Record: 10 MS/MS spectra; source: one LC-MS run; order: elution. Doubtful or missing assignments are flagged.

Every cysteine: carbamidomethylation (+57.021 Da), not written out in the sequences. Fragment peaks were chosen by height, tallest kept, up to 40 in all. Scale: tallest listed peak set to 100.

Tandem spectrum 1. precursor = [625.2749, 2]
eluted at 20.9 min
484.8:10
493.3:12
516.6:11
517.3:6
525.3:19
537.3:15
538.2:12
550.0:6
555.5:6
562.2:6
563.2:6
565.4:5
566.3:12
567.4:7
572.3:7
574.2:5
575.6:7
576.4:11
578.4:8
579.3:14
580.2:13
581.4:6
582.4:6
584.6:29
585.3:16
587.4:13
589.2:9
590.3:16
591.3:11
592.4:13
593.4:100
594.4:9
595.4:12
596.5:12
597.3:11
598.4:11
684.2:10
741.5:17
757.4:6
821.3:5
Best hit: SINNHM[Oxidation]SMSGR [85%]; SINNHMSM[Oxidation]SGR [5%]
Positional isomers that this scan does not fully resolve.
PTMs: oxidation on M6
Theoretical neutral mass: 1248.5339 Da
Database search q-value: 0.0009
Precursor neutral mass: 1248.535 Da
Stretches of unproven order: S1-I2, S7-R11
Interpreted peaks (top candidate):
| m/z | ion |
|---|---|
| 537.3 | y5 |
| 684.2 | y6 +M[Oxidation] |
| 821.3 | y7 +H |
| 525.3 | y9(2+) +NN |
| 566.3 | b5 |

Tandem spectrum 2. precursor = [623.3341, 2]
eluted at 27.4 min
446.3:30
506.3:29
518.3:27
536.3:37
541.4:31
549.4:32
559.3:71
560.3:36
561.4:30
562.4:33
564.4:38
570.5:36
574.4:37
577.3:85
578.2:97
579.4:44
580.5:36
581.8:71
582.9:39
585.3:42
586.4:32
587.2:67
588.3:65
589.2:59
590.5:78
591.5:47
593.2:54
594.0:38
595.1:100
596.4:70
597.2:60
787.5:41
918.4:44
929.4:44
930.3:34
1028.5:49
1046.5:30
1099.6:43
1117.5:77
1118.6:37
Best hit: KAQMNNIEVAK [99%]
PTMs: none
Theoretical neutral mass: 1244.6547 Da
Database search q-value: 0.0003
Precursor neutral mass: 1244.654 Da
Stretches of unproven order: none
Interpreted peaks:
| m/z | ion |
|---|---|
| 446.3 | y4 |
| 559.3 | y5 +I |
| 787.5 | y7 +NN |
| 918.4 | y8 +M |
| 1046.5 | y9 +Q |
| 1117.5 | y10 +A |
| 929.4 | b8 |
| 1028.5 | b9 +V |
| 1099.6 | b10 +A |
| 930.3 | b8 iso1 |
| 1118.6 | y10 iso1 |

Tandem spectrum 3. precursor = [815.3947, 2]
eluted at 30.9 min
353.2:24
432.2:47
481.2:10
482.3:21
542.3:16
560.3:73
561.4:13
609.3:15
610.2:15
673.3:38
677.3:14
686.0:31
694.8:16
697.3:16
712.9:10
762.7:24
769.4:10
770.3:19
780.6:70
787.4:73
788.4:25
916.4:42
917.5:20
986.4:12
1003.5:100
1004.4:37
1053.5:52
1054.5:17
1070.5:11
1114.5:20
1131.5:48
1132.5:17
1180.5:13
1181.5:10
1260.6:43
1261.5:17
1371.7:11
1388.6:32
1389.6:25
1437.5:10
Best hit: QLQEQSENLQQER [99%]
PTMs: none
Theoretical neutral mass: 1628.7754 Da
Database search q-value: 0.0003
Precursor neutral mass: 1628.775 Da
Stretches of unproven order: Q1-L2, Q11-R13
Interpreted peaks:
| m/z | ion |
|---|---|
| 432.2 | y3 +QER |
| 560.3 | y4 +Q |
| 673.3 | y5 +L |
| 787.4 | y6 +N |
| 916.4 | y7 +E |
| 1003.5 | y8 +S |
| 1131.5 | y9 +Q |
| 1260.6 | y10 +E |
| 1388.6 | y11 +Q |
| 694.8 | y11(2+) |
| 1070.5 | b9 |
| 542.3 | y4-H2O |
| 769.4 | y6-H2O |
| 770.3 | y6-NH3 |
| 986.4 | y8-NH3 |
| 1114.5 | y9-NH3 |
| 353.2 | b3-NH3 |
| 481.2 | b4-H2O |
| 482.3 | b4-NH3 |
| 609.3 | b5-H2O |
| 697.3 | b6-NH3 |
| 1053.5 | b9-NH3 |
| 1180.5 | b10-H2O |
| 561.4 | y4 iso1 |
| 788.4 | y6 iso1 |
| 917.5 | y7 iso1 |
| 1004.4 | y8 iso1 |
| 1054.5 | b9-NH3 iso1 |
| 1132.5 | y9 iso1 |
| 1261.5 | y10 iso1 |
| 1389.6 | y11 iso1 |

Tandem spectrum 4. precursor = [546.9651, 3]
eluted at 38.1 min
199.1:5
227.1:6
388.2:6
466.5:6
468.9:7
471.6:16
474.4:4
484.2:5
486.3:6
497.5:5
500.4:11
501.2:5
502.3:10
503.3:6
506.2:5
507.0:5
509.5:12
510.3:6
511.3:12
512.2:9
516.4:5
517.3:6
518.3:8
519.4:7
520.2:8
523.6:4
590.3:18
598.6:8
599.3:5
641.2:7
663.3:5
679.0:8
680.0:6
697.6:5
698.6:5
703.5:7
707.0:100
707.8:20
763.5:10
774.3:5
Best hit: LLSEVKEHISDVNR [99%]
PTMs: none
Theoretical neutral mass: 1637.8737 Da
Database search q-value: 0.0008
Precursor neutral mass: 1637.873 Da
Stretches of unproven order: V5-H8, S10-D11, V12-R14
Interpreted peaks:
| m/z | ion |
|---|---|
| 388.2 | y3 +VNR |
| 590.3 | y5 +SD |
| 703.5 | y6 +I |
| 598.6 | y10(2+) |
| 663.3 | y11(2+) +E |
| 707.0 | y12(2+) +S |
| 471.6 | y12(3+) |
| 763.5 | y13(2+) +L |
| 509.5 | y13(3+) |
| 227.1 | b2 +LL |
| 468.9 | b8(2+) |
| 486.3 | y4-NH3 |
| 199.1 | a2 |

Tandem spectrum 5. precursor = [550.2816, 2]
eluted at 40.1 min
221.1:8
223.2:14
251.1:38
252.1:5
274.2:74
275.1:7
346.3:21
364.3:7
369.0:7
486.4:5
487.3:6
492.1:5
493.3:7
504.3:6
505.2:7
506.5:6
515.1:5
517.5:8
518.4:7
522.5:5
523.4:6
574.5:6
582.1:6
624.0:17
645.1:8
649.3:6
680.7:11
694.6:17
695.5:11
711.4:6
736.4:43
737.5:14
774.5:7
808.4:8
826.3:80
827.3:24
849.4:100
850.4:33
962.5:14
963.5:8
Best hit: HLLSMEDVR [99%]
PTMs: none
Theoretical neutral mass: 1098.5492 Da
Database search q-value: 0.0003
Precursor neutral mass: 1098.549 Da
Stretches of unproven order: M5-E6, V8-R9
Interpreted peaks:
| m/z | ion |
|---|---|
| 274.2 | y2 +VR |
| 649.3 | y5 +MED |
| 736.4 | y6 +S |
| 849.4 | y7 +L |
| 962.5 | y8 +L |
| 251.1 | b2 +HL |
| 364.3 | b3 +L |
| 711.4 | b6 +SME |
| 826.3 | b7 +D |
| 346.3 | b3-H2O |
| 808.4 | b7-H2O |
| 223.2 | a2 |
| 737.5 | y6 iso1 |
| 827.3 | b7 iso1 |
| 850.4 | y7 iso1 |
| 963.5 | y8 iso1 |

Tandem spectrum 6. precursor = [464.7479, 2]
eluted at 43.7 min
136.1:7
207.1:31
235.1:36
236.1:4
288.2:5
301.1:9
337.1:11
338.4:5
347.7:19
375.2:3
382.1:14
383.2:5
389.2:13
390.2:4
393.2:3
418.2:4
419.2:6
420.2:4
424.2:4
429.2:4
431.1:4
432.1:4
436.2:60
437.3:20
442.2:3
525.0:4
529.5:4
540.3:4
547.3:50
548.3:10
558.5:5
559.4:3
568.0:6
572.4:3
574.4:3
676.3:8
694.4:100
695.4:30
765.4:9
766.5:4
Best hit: YAFSATLR [99%]
PTMs: none
Theoretical neutral mass: 927.4814 Da
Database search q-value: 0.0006
Precursor neutral mass: 927.481 Da
Stretches of unproven order: S4-A5, L7-R8
Interpreted peaks:
| m/z | ion |
|---|---|
| 288.2 | y2 +LR |
| 389.2 | y3 +T |
| 547.3 | y5 +SA |
| 694.4 | y6 +F |
| 347.7 | y6(2+) |
| 765.4 | y7 +A |
| 235.1 | b2 +YA |
| 382.1 | b3 +F |
| 540.3 | b5 +SA |
| 442.2 | y4-H2O |
| 676.3 | y6-H2O |
| 207.1 | a2 |
| 390.2 | y3 iso1 |
| 548.3 | y5 iso1 |
| 695.4 | y6 iso1 |
| 766.5 | y7 iso1 |

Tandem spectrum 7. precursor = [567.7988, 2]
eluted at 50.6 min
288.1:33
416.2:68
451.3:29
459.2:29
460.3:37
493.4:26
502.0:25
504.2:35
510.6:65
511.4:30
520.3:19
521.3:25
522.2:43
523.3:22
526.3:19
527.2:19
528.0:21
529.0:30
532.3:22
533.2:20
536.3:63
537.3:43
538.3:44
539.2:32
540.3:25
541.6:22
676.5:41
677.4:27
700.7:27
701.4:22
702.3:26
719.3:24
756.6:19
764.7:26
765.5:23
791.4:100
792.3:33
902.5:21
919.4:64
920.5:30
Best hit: NTQDLFQLR [50%]; NTQDLFQIR [50%]
Mass alone cannot separate the I and L versions.
Precursor neutral mass: 1133.583 Da
Interpreted peaks (top candidate):
| m/z | ion |
|---|---|
| 288.1 | y2 +LR |
| 416.2 | y3 +Q |
| 676.5 | y5 +LF |
| 791.4 | y6 +D |
| 919.4 | y7 +Q |
| 460.3 | y7(2+) |
| 459.2 | b4 |
| 719.3 | b6 +LF |
| 702.3 | b6-NH3 |
| 792.3 | y6 iso1 |
| 920.5 | y7 iso1 |

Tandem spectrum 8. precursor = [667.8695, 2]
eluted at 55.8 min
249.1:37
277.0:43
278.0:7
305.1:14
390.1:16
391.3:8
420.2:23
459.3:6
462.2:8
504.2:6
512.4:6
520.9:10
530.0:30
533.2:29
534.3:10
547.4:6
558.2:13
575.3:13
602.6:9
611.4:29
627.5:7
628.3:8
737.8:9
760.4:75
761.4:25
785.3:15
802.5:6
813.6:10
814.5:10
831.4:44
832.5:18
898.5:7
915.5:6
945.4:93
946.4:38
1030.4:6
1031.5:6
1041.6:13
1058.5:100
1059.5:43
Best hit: LYLNANLLDGTK [99%]
PTMs: none
Theoretical neutral mass: 1333.7242 Da
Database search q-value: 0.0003
Precursor neutral mass: 1333.724 Da
Stretches of unproven order: N6-L7, G10-K12
Interpreted peaks:
| m/z | ion |
|---|---|
| 305.1 | y3 +GTK |
| 420.2 | y4 +D |
| 533.2 | y5 +L |
| 760.4 | y7 +NL |
| 831.4 | y8 +A |
| 945.4 | y9 +N |
| 1058.5 | y10 +L |
| 530.0 | y10(2+) |
| 611.4 | y11(2+) +Y |
| 277.0 | b2 +LY |
| 390.1 | b3 +L |
| 504.2 | b4 +N |
| 575.3 | b5 +A |
| 802.5 | b7 +NL |
| 915.5 | b8 +L |
| 1030.4 | b9 +D |
| 628.3 | y6-H2O |
| 520.9 | y10-H2O(2+) |
| 558.2 | b5-NH3 |
| 785.3 | b7-NH3 |
| 898.5 | b8-NH3 |
| 249.1 | a2 |
| 534.3 | y5 iso1 |
| 761.4 | y7 iso1 |
| 832.5 | y8 iso1 |
| 946.4 | y9 iso1 |
| 1059.5 | y10 iso1 |

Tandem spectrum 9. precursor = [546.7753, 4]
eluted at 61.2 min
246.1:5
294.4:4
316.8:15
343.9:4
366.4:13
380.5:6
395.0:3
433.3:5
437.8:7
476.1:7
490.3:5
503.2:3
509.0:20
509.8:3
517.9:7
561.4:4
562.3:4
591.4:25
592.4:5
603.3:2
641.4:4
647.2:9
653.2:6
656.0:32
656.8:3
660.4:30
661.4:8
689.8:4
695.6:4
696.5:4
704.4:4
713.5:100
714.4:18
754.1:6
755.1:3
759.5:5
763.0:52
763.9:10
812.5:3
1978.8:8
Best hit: VKWFVVDEFDRCLEDVK [99%]
PTMs: only the fixed ones
Theoretical neutral mass: 2183.0721 Da
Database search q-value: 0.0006
Precursor neutral mass: 2183.072 Da
Stretches of unproven order: V1-K2, W3-F4, D10-C12, E14-D15, V16-K17
Interpreted peaks:
| m/z | ion |
|---|---|
| 246.1 | y2 +VK |
| 490.3 | y4 +ED |
| 603.3 | y5 +L |
| 517.9 | y8(2+) +DRC |
| 591.4 | y9(2+) +F |
| 656.0 | y10(2+) +E |
| 713.5 | y11(2+) +D |
| 476.1 | y11(3+) |
| 763.0 | y12(2+) +V |
| 812.5 | y13(2+) +V |
| 653.2 | y15(3+) +WF |
| 561.4 | b4 |
| 660.4 | b5 +V |
| 759.5 | b6 +V |
| 380.5 | b6(2+) |
| 704.4 | y11-H2O(2+) |
| 509.0 | y12(3+) or y8-H2O(2+) |
| 661.4 | b5 iso1 |

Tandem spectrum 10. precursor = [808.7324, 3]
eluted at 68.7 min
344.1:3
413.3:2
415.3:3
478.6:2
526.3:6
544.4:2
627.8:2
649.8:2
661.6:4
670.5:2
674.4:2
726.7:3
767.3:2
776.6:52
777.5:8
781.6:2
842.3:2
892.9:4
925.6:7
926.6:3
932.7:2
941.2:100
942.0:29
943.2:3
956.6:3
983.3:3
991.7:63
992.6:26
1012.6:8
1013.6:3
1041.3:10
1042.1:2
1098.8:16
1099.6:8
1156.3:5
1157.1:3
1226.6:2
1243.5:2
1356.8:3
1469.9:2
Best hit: IDDVTPTNVQEVLQHYFYSR [90%]
PTMs: none
Theoretical neutral mass: 2423.1757 Da
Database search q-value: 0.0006
Precursor neutral mass: 2423.175 Da
Stretches of unproven order: P6-V9, Q10-R20
Interpreted peaks:
| m/z | ion |
|---|---|
| 1469.9 | y11 |
| 941.2 | y15(2+) |
| 627.8 | y15(3+) |
| 991.7 | y16(2+) +T |
| 661.6 | y16(3+) |
| 1041.3 | y17(2+) +V |
| 1098.8 | y18(2+) +D |
| 1156.3 | y19(2+) +D |
| 344.1 | b3 +IDD |
| 544.4 | b5 +VT |
| 526.3 | b5-H2O |

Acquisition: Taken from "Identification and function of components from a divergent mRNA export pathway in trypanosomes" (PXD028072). organism=Trypanosoma cruzi Dm28c. Sample details: strain: Dm28c; treatment: pull-down bait TcSub2. Proteolytic enzyme: trypsin. Instrument of acquisition: LTQ Orbitrap XL ETD. Fragment masses are of low resolution, good to about 0.5 m/z.